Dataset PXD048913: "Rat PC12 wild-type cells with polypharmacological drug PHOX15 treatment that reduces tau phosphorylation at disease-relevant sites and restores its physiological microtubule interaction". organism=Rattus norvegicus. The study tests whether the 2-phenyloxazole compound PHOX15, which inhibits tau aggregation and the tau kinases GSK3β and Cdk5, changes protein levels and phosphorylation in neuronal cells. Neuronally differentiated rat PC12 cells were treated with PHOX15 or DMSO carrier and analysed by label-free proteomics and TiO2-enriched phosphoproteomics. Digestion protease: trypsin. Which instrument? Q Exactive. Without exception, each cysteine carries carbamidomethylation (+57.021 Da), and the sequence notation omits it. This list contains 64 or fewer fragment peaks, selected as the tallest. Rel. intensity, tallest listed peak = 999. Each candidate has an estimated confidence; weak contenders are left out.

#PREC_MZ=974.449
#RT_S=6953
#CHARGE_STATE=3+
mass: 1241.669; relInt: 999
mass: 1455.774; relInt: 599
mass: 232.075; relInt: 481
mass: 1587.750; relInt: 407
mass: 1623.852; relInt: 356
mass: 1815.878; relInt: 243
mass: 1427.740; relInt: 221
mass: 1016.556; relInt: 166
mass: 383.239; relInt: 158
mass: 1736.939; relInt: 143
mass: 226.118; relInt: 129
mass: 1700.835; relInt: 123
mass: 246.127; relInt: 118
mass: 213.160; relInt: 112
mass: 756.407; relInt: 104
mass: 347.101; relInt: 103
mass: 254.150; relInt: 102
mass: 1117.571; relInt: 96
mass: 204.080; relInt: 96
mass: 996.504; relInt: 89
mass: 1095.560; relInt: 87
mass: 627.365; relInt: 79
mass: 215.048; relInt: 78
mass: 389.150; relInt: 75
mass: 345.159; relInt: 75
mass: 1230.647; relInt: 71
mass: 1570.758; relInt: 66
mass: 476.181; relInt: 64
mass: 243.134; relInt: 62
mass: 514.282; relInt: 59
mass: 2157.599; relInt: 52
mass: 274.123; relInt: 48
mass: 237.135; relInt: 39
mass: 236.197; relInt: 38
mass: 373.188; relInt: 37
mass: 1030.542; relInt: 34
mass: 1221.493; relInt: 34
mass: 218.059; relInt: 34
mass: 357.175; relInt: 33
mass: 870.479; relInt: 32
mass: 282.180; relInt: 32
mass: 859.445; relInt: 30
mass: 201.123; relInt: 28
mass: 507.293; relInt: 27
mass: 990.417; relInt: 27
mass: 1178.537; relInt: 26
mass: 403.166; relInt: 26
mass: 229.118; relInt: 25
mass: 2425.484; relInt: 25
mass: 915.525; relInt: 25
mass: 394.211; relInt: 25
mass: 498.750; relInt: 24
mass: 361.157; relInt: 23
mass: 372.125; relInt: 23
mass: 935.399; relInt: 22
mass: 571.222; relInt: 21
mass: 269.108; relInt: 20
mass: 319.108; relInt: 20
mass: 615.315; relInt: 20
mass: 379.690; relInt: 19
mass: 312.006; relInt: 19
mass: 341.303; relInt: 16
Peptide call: ACIENGTSCIDICGEPQFLELMHVK
Conf.: 99%
Elemental formula: C123H197N33O41S4 | Calculated mass: 2920.3228 Da | Explained intensity: 65% | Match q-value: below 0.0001 | Protein match: Saccharopine dehydrogenase-like oxidoreductase (Sccpdh, Q6AY30) | Location: 112-136 | Species: Rattus norvegicus | Observed mass: 2920.325 Da | Stretches of unproven order: A1-C2, E4-I10, G14-E15, P16-Q17, F18-L19, H23-K25
Peak labels:
- 201.12: ID-CO internal
- 204.08: a2
- 218.06: CG internal
- 226.12: PQ internal
- 229.12: ID internal
- 232.08: b2
- 237.14: HV internal
- 243.13: IE internal
- 246.13: CI-CO internal
- 269.11: MH internal
- 274.12: CI internal
- 345.16: b3
- 347.10: CGE internal
- 357.18: IEN internal
- 361.16: SCI internal
- 373.19: PQF internal
- 383.24: y3
- 389.15: CID internal
- 403.17: CIE internal
- 476.18: SCID internal
- 514.28: y4
- 571.22: b5-NH3
- 615.32: PQFLE internal
- 627.37: y5
- 756.41: y6
- 1016.56: y8
- 1221.49: b11
- 1241.67: y10
- 1427.74: y12
- 1570.76: y13-NH3
- 1587.75: y13
- 1700.84: y14
- 1815.88: y15
Likely interfering peptide: LVLPAPQISDAELQEVVK, 2+, precursor 975.05. Ions: b2 213.16, y9 1030.54, y10 1117.57, y13 1455.77, y15 1623.85, y16 1736.94